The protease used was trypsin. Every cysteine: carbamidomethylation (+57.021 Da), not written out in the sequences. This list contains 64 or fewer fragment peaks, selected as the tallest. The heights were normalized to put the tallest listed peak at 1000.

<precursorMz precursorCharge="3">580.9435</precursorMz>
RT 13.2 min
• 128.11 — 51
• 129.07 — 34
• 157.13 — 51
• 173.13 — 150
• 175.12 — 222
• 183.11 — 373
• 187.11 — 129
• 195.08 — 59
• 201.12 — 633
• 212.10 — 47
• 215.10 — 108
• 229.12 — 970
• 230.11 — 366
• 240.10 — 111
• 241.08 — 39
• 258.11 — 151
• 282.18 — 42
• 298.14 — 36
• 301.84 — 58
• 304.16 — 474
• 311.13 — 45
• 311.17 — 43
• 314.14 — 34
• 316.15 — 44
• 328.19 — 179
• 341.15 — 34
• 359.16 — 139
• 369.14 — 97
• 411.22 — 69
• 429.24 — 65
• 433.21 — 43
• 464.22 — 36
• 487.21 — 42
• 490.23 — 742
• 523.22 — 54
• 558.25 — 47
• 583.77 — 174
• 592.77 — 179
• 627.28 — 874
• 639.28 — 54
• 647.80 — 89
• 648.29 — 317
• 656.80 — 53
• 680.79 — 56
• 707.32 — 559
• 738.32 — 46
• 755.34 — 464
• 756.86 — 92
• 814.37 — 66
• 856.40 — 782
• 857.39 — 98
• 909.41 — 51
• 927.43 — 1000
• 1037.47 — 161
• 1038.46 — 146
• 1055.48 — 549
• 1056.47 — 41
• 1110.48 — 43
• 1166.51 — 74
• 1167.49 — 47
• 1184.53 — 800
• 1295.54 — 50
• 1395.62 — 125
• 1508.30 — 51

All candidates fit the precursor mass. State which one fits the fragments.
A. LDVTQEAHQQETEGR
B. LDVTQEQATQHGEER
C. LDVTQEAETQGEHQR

Answer: B

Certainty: high, 99%
Fragment matches: 175.12 y1, 187.11 internal-DV-CO, 201.12 a2, 212.10 internal-TQ-H2O, 215.10 internal-DV, 229.12 b2, 230.11 internal-TQ, 240.10 internal-QE-H2O, 258.11 internal-QE, 298.14 internal-DVT-H2O, 304.16 y2, 314.14 y5++, 316.15 internal-DVT, 328.19 b3, 341.15 internal-TQE-H2O, 359.16 internal-TQE, 411.22 b4-H2O, 429.24 b4, 433.21 y3, 464.22 y8++, 487.21 internal-TQEQ, 490.23 y4, 583.77 y10-H2O++, 592.77 y10++, 627.28 y5, 647.80 y11-H2O++, 648.29 y11-NH3++, 656.80 y11++, 707.32 y12++, 738.32 y6-NH3, 755.34 y6, 756.86 y13++, 814.37 y14++, 856.40 y7, 927.43 y8, 1037.47 y9-H2O, 1038.46 y9-NH3, 1055.48 y9, 1166.51 y10-H2O, 1167.49 y10-NH3, 1184.53 y10, 1395.62 y12-H2O